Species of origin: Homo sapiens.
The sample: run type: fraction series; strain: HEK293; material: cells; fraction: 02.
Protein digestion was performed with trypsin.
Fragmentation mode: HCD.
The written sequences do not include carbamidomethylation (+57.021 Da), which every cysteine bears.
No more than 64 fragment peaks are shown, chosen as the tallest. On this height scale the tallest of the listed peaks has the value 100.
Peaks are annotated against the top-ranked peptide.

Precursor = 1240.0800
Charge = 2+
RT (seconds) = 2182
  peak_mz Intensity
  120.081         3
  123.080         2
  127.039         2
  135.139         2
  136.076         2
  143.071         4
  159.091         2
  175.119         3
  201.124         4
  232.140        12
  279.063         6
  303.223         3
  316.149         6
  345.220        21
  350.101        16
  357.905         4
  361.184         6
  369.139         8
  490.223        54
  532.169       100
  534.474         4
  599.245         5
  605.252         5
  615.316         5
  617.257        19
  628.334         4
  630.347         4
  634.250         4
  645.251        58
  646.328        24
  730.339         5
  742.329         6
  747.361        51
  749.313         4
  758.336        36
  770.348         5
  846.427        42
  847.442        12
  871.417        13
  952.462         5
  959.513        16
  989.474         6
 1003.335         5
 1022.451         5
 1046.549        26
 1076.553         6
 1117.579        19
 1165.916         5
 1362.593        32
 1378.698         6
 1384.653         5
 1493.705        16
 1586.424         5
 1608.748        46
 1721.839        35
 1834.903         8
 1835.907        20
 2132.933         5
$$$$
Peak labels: imm F 120.08, y1 175.12, internal SI 201.12, y2 232.14, y3 361.18, y4 490.22, y7-17 730.34, y7 747.36, b7 758.34, y8 846.43, y9 959.51, y10 1046.55, y11 1117.58, b12 1362.59, y13 1378.70, y14 1493.71, y15 1608.75, y16 1721.84, y17 1834.90
Best hit: (carb)-NAADMVLLDDNFASIVTGVEEGR [good]
Calculated mass: 2478.1697 Da; Intensity explained: 50%; Backbone bonds with an ion: 14 of 22; Protein match: Potassium-transporting ATPase alpha chain 2 (ATP12A, P54707); Protein positions: 759-781; Protein's organism: Homo sapiens; Precursor neutral mass: 2478.145 Da